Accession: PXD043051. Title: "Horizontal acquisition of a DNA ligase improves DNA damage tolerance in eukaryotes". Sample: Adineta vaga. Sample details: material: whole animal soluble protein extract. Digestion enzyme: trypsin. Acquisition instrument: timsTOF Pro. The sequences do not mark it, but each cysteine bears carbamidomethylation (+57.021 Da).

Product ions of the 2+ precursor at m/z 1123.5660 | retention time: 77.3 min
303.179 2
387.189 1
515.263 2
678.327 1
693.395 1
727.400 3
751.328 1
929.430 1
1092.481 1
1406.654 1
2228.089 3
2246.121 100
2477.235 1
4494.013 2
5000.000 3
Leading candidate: TDVAVQIISNIYHNYPDQR (confidence 90%)
Modified residues: none
Elemental formula: C99H152N28O32
Theoretical neutral mass: 2245.1127 Da
Intensity explained: 91%
Order not shown by the fragments: T1-A4, V5-I7, S9-I11, H13-N14, P16-D17, Q18-R19
Assignments: {"303.18": "y2", "515.26": "y4", "678.33": "y5", "929.43": "y7", "1092.48": "y8", "1406.65": "y11", "387.19": "b4", "727.40": "b7", "2246.12": "prec"}